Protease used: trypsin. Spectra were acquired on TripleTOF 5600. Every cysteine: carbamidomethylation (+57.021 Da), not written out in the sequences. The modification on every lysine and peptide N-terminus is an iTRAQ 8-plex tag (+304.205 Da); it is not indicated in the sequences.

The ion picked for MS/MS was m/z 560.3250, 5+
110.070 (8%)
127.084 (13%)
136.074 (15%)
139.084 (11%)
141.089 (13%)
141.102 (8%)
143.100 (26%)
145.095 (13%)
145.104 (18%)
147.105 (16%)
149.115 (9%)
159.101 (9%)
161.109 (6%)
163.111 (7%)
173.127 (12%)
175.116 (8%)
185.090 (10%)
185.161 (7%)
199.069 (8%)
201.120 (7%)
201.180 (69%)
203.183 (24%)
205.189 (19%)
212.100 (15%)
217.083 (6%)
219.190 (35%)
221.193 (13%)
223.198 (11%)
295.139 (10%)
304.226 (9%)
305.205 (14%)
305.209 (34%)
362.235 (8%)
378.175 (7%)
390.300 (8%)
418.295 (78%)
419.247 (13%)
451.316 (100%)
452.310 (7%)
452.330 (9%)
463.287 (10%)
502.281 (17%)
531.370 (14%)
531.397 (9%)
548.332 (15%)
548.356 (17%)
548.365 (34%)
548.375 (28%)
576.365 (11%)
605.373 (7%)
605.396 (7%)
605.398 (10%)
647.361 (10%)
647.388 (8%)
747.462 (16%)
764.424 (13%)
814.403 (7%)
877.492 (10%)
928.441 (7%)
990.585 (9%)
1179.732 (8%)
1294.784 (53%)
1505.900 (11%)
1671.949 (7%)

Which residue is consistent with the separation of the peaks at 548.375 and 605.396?
A gap of 57.021 fits glycine (G), residue mass 57.021.

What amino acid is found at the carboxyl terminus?
Lysine (K)

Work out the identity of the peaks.
390.30: a1, 418.30: b1, 451.32: y1, 531.37: b2, 548.38: y2, 605.40: y3, 747.46: b4, 1179.73: b5, 1294.78: b6, 1505.90: b8

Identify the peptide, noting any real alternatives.
LLTDKDPNTTVIGSEGPK (confident)

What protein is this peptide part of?
Allene oxide synthase (Ahy_A03g016596, A0A445E3T0), residues 186 to 203; number of other genes with the same peptide: 1.